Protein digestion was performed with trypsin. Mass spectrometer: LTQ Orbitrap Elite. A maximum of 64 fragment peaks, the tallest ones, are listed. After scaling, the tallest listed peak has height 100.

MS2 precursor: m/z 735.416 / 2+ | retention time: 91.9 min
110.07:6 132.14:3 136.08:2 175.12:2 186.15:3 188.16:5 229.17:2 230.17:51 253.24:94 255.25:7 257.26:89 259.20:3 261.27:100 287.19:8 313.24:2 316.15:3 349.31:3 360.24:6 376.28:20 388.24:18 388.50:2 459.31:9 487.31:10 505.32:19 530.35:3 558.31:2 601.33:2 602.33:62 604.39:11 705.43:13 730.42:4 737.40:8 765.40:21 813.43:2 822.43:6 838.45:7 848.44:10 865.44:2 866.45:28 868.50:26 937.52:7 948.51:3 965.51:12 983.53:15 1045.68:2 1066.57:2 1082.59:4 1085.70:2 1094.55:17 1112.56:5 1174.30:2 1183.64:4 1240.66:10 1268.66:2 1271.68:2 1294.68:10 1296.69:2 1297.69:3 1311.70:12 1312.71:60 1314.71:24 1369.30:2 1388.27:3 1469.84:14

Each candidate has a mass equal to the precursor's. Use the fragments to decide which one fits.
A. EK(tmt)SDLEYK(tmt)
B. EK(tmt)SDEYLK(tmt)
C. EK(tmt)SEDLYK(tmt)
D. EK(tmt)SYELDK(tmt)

The answer is D.

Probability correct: 0.90
Matched peaks: Y immonium (136.08), tag ion (230.17), y1 (376.28), a2 (459.31), b2 (487.31), y3 (604.39), b4 (737.40), a5 (838.45), b5-H2O (848.44), b5 (866.45), y6-H2O (965.51), y6 (983.53), a7 (1066.57), b7 (1094.55)